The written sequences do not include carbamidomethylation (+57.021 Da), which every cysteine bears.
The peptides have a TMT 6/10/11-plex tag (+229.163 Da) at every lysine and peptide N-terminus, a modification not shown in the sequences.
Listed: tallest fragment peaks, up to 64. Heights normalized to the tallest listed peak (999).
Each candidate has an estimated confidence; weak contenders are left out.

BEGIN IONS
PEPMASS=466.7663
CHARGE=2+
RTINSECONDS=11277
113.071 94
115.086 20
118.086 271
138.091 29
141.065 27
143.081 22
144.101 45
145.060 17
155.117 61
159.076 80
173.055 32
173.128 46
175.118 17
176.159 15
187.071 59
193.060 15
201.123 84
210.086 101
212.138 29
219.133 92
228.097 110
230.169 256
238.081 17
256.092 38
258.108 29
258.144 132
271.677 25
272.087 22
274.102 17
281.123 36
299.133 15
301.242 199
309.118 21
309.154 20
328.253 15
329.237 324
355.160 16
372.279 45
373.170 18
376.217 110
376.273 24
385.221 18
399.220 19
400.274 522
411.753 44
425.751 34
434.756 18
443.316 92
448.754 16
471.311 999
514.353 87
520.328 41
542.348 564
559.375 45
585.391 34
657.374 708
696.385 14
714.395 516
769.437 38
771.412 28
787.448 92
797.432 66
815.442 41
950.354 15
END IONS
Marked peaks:
| m/z | ion |
|---|---|
| 118.086 | y1 +V |
| 219.133 | y2 +T |
| 329.237 | b1 +V |
| 400.274 | b2 +A |
| 471.311 | b3 +A |
| 542.348 | b4 +A |
| 657.374 | b5 +N(deam) |
| 714.395 | b6 +G |
| 815.442 | b7 +T |
| 201.123 | y2-H2O |
| 258.144 | y3-H2O |
| 373.170 | y4-H2O |
| 696.385 | b6-H2O |
| 797.432 | b7-H2O |
| 301.242 | a1 |
| 372.279 | a2 |
| 443.316 | a3 |
| 514.353 | a4 |
| 787.448 | a7 |
| 115.086 | internal-AA-CO |
| 141.065 | internal-GT-H2O |
| 143.081 | internal-AA |
| 145.060 | internal-N(deam)G-CO |
| 159.076 | internal-GT |
| 173.055 | internal-N(deam)G |
| 187.071 | internal-AN(deam) |
| 256.092 | internal-N(deam)GT-H2O |
| 258.108 | internal-AAN(deam) |
| 274.102 | internal-N(deam)GT |
| 230.169 | cleaved tag |
Top candidate: VAAAN(deam)GTV
How sure: 99%
PTMs: deamidation on N5
Calculated monoisotopic mass: 931.5178 Da
Mass error: +0.3 ppm
Bond coverage: 7 of 7
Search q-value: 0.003
From protein: Calcium-transporting ATPase (CHLRE_12g505350v5, A0A2K3D2Z5)
Organism: Chlamydomonas reinhardtii
Precursor neutral mass: 931.518 Da

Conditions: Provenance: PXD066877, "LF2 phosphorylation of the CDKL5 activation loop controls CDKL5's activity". Taxon: Chlamydomonas reinhardtii. The sample: method: TMT 6-plex, Q Exactive Plus. Enzyme used for proteolysis: trypsin. Fragmentation: HCD.